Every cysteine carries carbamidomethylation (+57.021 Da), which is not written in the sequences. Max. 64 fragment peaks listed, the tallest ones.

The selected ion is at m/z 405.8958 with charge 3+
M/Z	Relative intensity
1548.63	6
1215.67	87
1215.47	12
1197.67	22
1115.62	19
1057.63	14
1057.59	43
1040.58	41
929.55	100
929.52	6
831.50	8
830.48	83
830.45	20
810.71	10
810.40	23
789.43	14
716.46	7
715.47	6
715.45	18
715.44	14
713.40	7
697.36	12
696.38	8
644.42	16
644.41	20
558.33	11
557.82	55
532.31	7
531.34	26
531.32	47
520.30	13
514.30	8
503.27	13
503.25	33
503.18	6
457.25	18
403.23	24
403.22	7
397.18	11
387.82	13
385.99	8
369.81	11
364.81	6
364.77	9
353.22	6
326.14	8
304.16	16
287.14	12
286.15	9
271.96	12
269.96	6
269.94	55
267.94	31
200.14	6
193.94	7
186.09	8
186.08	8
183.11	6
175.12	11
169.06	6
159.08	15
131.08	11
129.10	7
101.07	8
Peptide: TGQVDAIKVER
ID confidence: high
Not ruled out: none
Modifications: none
Elemental formula: C51H90N16O18
Calculated monoisotopic mass: 1214.6619 Da
Mass error: +3.0 ppm
Bonds covered: 10 of 10
Order not fixed by the main ion series: none
Ions assigned: 101.07: Imm-Q | 131.08: a2 | 159.08: b2 | 175.12: y1 | 286.15: y2-H2O | 287.14: b3 | 304.16: y2 | 403.23: y3 | 514.30: y4-NH3 | 520.30: y9-H2O++ | 531.32: y4 | 557.82: y10++ | 644.41: y5 | 715.45: y6 | 830.48: y7 | 929.55: y8 | 1040.58: y9-NH3 | 1057.59: y9 | 1215.67: p

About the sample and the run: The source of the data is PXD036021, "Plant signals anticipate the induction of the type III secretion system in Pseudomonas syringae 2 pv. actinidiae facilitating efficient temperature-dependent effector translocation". Sample: Pseudomonas syringae. Sample details: material: culture supernatant (secretome); medium: hrp-inducing minimal medium (HIM). Peptides were produced with trypsin as the protease. What were the spectra measured on? TripleTOF 5600.